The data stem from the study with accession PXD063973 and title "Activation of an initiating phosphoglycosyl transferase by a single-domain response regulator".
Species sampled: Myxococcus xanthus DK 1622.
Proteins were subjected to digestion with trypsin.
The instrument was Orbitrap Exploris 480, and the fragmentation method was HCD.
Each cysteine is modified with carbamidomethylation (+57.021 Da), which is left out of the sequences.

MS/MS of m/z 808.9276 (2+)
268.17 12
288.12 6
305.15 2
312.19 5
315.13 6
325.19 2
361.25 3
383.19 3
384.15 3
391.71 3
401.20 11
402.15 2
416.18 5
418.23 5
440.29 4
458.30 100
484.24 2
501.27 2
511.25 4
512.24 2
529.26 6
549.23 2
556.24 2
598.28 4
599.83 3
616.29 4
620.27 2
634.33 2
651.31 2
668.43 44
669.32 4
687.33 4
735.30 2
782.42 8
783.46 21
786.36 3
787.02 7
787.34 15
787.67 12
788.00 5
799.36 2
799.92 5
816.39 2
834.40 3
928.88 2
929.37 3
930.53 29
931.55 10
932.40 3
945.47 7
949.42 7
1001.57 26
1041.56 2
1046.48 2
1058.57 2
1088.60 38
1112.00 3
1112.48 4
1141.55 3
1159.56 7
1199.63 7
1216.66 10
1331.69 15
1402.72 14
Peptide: LTADQSAFDPIPLTK
Confidence in the match: 99%
Modifications: none
Formula: C73H117N17O24
Calculated monoisotopic mass: 1615.8457 Da
Precursor error: -3.1 ppm
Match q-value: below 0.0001
Species: Myxococcus xanthus
Measured neutral mass: 1615.841 Da
Identified fragments: 268.17 = b3-H2O; 288.12 = int. TAD; 312.19 = int. PLT; 315.13 = int. ADQ; 361.25 = y3; 383.19 = b4-H2O; 401.20 = b4; 416.18 = int. TADQ; 440.29 = y4-H2O; 458.30 = y4; 501.27 = a5; 511.25 = b5-H2O; 512.24 = b5-NH3; 529.26 = b5; 598.28 = b6-H2O; 599.83 = y11-H2O(2+); 616.29 = b6; 668.43 = y6; 669.32 = b7-H2O; 687.33 = b7; 783.46 = y7; 799.92 = prec-H2O(2+); 816.39 = b8-H2O; 834.40 = b8; 930.53 = y8; 932.40 = b9-NH3; 949.42 = b9; 1001.57 = y9; 1046.48 = b10; 1088.60 = y10; 1141.55 = b11-H2O; 1159.56 = b11; 1199.63 = y11-NH3; 1216.66 = y11; 1331.69 = y12; 1402.72 = y13